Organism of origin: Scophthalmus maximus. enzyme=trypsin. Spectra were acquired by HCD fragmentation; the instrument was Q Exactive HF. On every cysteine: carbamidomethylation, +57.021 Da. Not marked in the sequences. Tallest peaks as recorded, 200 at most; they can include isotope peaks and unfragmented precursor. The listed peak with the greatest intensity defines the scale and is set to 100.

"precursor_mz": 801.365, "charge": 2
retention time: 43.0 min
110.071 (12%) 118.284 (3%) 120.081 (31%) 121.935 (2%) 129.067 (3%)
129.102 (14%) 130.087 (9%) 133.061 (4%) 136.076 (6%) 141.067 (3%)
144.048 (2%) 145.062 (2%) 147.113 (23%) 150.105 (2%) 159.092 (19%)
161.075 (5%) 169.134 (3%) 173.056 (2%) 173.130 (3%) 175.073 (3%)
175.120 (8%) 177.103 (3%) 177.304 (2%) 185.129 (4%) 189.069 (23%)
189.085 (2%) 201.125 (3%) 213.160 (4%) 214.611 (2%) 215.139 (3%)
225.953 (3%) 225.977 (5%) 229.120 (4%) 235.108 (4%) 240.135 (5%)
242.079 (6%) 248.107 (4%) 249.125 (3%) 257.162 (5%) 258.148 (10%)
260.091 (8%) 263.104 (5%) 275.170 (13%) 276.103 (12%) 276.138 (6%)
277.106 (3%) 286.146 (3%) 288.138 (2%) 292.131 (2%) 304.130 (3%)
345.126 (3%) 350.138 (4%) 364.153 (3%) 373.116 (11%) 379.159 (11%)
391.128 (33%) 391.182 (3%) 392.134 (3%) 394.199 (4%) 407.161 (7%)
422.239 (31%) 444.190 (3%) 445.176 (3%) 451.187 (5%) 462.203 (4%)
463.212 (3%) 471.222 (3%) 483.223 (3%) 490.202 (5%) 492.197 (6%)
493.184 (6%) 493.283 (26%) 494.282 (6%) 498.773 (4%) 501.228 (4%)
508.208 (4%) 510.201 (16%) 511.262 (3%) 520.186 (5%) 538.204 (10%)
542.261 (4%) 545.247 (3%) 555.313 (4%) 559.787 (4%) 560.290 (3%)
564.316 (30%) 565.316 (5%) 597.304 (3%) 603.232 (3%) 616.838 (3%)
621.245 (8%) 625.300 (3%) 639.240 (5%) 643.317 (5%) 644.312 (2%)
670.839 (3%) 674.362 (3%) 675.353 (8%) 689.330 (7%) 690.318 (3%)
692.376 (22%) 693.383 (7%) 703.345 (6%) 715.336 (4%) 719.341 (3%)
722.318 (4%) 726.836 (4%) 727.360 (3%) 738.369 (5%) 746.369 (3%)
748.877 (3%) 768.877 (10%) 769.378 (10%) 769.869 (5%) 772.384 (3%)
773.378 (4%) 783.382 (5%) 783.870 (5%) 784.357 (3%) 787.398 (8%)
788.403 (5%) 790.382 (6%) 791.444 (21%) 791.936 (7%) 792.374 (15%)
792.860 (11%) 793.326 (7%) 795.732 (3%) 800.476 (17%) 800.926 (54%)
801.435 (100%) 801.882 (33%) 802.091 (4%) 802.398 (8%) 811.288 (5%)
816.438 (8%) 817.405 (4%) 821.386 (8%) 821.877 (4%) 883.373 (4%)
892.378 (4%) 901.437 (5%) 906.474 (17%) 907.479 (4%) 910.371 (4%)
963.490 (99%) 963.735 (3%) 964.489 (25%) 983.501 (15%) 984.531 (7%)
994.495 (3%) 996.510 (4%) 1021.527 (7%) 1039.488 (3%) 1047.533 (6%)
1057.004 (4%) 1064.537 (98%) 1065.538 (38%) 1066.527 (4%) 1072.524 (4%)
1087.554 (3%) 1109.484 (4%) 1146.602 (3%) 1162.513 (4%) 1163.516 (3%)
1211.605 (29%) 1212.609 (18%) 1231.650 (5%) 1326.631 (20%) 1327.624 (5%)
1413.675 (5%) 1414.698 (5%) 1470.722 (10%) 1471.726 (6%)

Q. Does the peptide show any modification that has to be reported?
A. No, none to report.

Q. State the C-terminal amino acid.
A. Lysine, K.

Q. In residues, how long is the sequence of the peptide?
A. A total of 15 residues.

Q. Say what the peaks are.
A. 147.113 y1, 275.170 y2, 422.239 y3, 493.283 y4, 564.316 y5, 692.376 y6, 791.444 y7, 906.474 y8, 963.490 y9, 1064.537 y10, 1211.605 y11, 1326.631 y12, 1413.675 y13, 189.069 b2, 276.103 b3, 391.128 b4, 538.204 b5, 639.240 b6, 811.288 b8, 910.371 b9, 129.102 y1-H2O, 130.087 y1-NH3, 257.162 y2-H2O, 258.148 y2-NH3, 675.353 y6-NH3, 597.304 y11-H2O++, 726.836 y14-H2O++, 373.116 b4-H2O, 520.186 b5-H2O, 621.245 b6-H2O, 161.075 a2, 248.107 a3, 510.201 a5, 792.374 p-H2O++, 792.860 p-NH3++, 145.062 internal GS, 173.056 internal GD, 235.108 internal DF-CO, 249.125 internal FT, 263.104 internal DF, 364.153 internal DFT, 120.081 immonium F, 277.106 b3 13C, 392.134 b4 13C, 494.282 y4 13C, 565.316 y5 13C, 693.383 y6 13C, 907.479 y8 13C, 964.489 y9 13C, 1065.538 y10 13C, 1212.609 y11 13C, 1327.624 y12 13C

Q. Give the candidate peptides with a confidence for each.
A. MGSDFTGDVQAAFQK
ID confidence: very strong

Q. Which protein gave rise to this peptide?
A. Globin domain-containing protein (F2P81_015156, A0A6A4SCJ6), residues 119 to 133; number of other genes with the same peptide: 1.